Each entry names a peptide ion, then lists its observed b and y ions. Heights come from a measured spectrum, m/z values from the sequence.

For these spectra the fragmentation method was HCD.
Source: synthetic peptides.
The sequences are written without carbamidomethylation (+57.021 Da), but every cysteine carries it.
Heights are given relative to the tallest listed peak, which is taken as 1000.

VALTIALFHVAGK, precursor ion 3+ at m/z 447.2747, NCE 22
m=171.11;h=599 [b2] m=275.17;h=143 [y3] m=421.75;h=317 [y8++] m=478.29;h=277 [y9++] m=528.81;h=580 [y10++]
m=585.36;h=1000 [y11++] m=620.87;h=574 [y12++] m=842.49;h=478 [y8]

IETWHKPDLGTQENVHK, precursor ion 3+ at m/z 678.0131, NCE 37
m=147.11;h=493 [y1] m=243.13;h=987 [b2] m=284.17;h=792 [y2] m=344.18;h=274 [b3] m=383.24;h=129 [y3]
m=428.22;h=60 [y7++] m=456.73;h=62 [y8++] m=497.28;h=222 [y4] m=504.25;h=91 [b8++] m=626.33;h=393 [y5]
m=667.32;h=120 [b5] m=683.36;h=139 [y12++] m=751.89;h=121 [y13++] m=754.38;h=267 [y6] m=768.38;h=93 [b13++]
m=795.41;h=187 [b6] m=825.40;h=55 [b14++] m=855.43;h=218 [y7] m=895.45;h=210 [y15++] m=912.45;h=450 [y8]
m=1007.49;h=122 [b8] m=1025.54;h=246 [y9] m=1140.56;h=110 [y10] m=1177.60;h=55 [b10] m=1237.62;h=1000 [y11]
m=1365.71;h=124 [y12]

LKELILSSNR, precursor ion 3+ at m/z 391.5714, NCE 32
m=175.12;h=108 [y1] m=188.60;h=3 [y3++] m=232.12;h=14 [y4++] m=242.19;h=71 [b2] m=242.66;h=4 [b4++]
m=288.66;h=6 [y5++] m=289.16;h=62 [y2] m=299.20;h=3 [b5++] m=371.23;h=123 [b3] m=376.19;h=234 [y3]
m=463.23;h=1000 [y4] m=484.31;h=220 [b4] m=530.31;h=5 [y9++] m=576.31;h=338 [y5] m=597.40;h=113 [b5]
m=689.39;h=9 [y6] m=710.48;h=3 [b6] m=802.48;h=9 [y7] m=931.52;h=6 [y8]

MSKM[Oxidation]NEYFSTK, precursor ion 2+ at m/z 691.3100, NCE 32
m=147.11;h=534 [y1] m=219.08;h=213 [b2] m=248.16;h=545 [y2] m=335.19;h=898 [y3] m=347.17;h=228 [b3]
m=482.26;h=572 [y4] m=582.27;h=623 [y9++] m=625.79;h=757 [y10++] m=645.32;h=515 [y5] m=737.30;h=88 [b6]
m=774.37;h=257 [y6] m=888.41;h=1000 [y7] m=1035.45;h=818 [y8] m=1250.57;h=151 [y10]

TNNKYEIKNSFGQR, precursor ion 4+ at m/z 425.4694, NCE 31
m=175.12;h=479 [y1] m=216.10;h=89 [b2] m=254.14;h=23 [y4++] m=303.18;h=121 [y2] m=360.19;h=1000 [y9+++]
m=360.20;h=1000 [y3] m=398.20;h=27 [b10+++] m=418.72;h=125 [y7++] m=432.22;h=28 [b7++] m=457.25;h=36 [y11+++]
m=475.26;h=161 [y8++] m=495.26;h=67 [y12+++] m=507.27;h=171 [y4] m=533.27;h=82 [y13+++] m=539.79;h=47 [y9++]
m=594.30;h=278 [y5] m=596.80;h=32 [b10++] m=621.32;h=285 [y10++] m=685.36;h=46 [y11++] m=708.34;h=207 [y6]
m=742.39;h=37 [y12++] m=750.34;h=28 [b6] m=836.44;h=53 [y7] m=863.43;h=18 [b7]